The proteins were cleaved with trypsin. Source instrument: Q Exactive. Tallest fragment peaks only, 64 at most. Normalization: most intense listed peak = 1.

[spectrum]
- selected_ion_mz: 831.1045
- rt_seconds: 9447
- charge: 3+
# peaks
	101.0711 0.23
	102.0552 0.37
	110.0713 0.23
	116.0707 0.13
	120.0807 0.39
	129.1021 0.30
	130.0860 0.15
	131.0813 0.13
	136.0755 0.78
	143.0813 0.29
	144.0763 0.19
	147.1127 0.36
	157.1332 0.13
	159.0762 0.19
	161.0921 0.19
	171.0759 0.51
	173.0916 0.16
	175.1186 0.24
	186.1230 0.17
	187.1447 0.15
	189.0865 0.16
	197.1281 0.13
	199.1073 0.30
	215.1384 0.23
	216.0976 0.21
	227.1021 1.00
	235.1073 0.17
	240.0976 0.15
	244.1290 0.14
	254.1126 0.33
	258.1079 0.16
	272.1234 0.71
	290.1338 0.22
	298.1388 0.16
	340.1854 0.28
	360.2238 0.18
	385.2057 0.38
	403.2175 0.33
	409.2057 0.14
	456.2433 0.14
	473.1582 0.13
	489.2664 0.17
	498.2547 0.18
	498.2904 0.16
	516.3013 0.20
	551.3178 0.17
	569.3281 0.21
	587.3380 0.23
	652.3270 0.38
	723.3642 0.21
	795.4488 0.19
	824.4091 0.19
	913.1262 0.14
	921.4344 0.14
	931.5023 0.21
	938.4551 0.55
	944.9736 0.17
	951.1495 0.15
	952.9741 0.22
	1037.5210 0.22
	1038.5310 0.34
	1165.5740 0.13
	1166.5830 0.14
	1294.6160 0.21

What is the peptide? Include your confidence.
  TSTLIAPELSAIEQVNTAYENVK (confidence 0.99)

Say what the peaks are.
internal-PE at 227.10, imm. Y at 136.08, b(3)-18 at 272.12, y(8) at 938.46, b(2)-18 at 171.08, b(4)-18 at 385.21, y(5) at 652.33, imm. E at 102.06, y(1) at 147.11, b(4) at 403.22, internal-PE-28 at 199.11, y(1)-18 at 129.10, internal-PEL at 340.19, b(6) at 587.34, internal-TL at 215.14, imm. Q at 101.07, b(3) at 290.13, y(9) at 1037.52, y(17)^2+ at 952.97, y(6) at 723.36, internal-NT at 216.10, y(11) at 1294.62, b(6)-18 at 569.33, b(5) at 516.30, a(2) at 161.09, internal-SA at 159.08, y(7) at 824.41, internal-PELSA at 498.25, y(3) at 360.22, internal-AY at 235.11, y(4) at 489.27, internal-EQ at 258.11, b(2) at 189.09, internal-TA at 173.09, b(5)-18 at 498.29, internal-APE at 298.14, y(1)-17 at 130.09, internal-EQ-18 at 240.10, internal-TL-28 at 187.14, y(10) 13C at 1166.58, y(8)-17 at 921.43, y(10) at 1165.57, internal-TL-18 at 197.13, internal-SA-28 at 131.08

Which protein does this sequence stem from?
Dynein heavy chain, cytoplasmic (Bma-dhc-1, A0A1P6C721), residues 494 to 516.

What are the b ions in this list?
b2, b3, b4, b5 and b6.

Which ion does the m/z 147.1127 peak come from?
The peak at m/z 147.1127 is y(1): the last residue (K), charge 1+.

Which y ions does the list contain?
y1, y3, y4, y5, y6, y7, y8, y9, y10, y11 and y17.